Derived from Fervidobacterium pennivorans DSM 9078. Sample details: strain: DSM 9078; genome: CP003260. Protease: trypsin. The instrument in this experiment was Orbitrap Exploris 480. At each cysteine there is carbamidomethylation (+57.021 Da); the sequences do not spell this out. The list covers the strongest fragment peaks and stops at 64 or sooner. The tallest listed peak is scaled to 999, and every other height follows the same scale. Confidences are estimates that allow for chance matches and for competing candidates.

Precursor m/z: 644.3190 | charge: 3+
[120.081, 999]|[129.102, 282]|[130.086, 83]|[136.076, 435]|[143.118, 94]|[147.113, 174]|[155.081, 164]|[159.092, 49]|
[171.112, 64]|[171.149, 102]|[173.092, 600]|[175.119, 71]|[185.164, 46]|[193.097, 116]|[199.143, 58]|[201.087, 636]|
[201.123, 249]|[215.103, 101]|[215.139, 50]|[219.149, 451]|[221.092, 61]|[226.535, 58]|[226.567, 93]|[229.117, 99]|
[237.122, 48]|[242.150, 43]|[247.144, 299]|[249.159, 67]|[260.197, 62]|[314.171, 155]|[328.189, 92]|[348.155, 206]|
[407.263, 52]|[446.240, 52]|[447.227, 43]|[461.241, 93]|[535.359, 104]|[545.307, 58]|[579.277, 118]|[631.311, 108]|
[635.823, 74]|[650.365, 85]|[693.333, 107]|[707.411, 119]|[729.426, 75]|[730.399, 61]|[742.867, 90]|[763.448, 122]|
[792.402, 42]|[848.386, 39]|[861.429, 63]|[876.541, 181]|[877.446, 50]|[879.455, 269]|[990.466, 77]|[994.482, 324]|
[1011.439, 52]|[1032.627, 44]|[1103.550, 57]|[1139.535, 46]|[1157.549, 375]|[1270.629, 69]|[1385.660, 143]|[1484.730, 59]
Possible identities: {"AEFVVDIYDGDGDKFLK": "high, 99%"}
Chemical formula: C89H131N19O29
Bond coverage: 13 of 16
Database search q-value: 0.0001
Organism: Fervidobacterium pennivorans
Measured neutral mass: 1929.935 Da
Order not fixed by the main ion series: A1-E2, G10-D11, G12-D13
Fragment annotation:
[120.081, 999] (F immonium)|[129.102, 282] (y1-H2O+)|[130.086, 83] (y1-NH3+)|[136.076, 435] (Y immonium)|[143.118, 94] (unknown)|[147.113, 174] (y1+)|[155.081, 164] (unknown)|[159.092, 49] (unknown)|
[171.112, 64] (unknown)|[171.149, 102] (int VV-CO)|[173.092, 600] (a2+)|[175.119, 71] (unknown)|[185.164, 46] (unknown)|[193.097, 116] (unknown)|[199.143, 58] (int VV)|[201.087, 636] (b2+)|
[201.123, 249] (int DI-CO)|[215.103, 101] (int VD)|[215.139, 50] (unknown)|[219.149, 451] (int FV-CO)|[221.092, 61] (unknown)|[226.535, 58] (unknown)|[226.567, 93] (unknown)|[229.117, 99] (int DI)|
[237.122, 48] (unknown)|[242.150, 43] (unknown)|[247.144, 299] (int FV)|[249.159, 67] (unknown)|[260.197, 62] (y2+)|[314.171, 155] (int VVD)|[328.189, 92] (int VDI)|[348.155, 206] (b3+)|
[407.263, 52] (y3+)|[446.240, 52] (unknown)|[447.227, 43] (b4+)|[461.241, 93] (int FVVD)|[535.359, 104] (y4+)|[545.307, 58] (unknown)|[579.277, 118] (y10++)|[631.311, 108] (unknown)|
[635.823, 74] (y11++)|[650.365, 85] (unknown)|[693.333, 107] (y12++)|[707.411, 119] (y6+)|[729.426, 75] (unknown)|[730.399, 61] (unknown)|[742.867, 90] (y13++)|[763.448, 122] (unknown)|
[792.402, 42] (y14++)|[848.386, 39] (unknown)|[861.429, 63] (unknown)|[876.541, 181] (unknown)|[877.446, 50] (unknown)|[879.455, 269] (y8+)|[990.466, 77] (unknown)|[994.482, 324] (y9+)|
[1011.439, 52] (unknown)|[1032.627, 44] (unknown)|[1103.550, 57] (unknown)|[1139.535, 46] (y10-H2O+)|[1157.549, 375] (y10+)|[1270.629, 69] (y11+)|[1385.660, 143] (y12+)|[1484.730, 59] (y13+)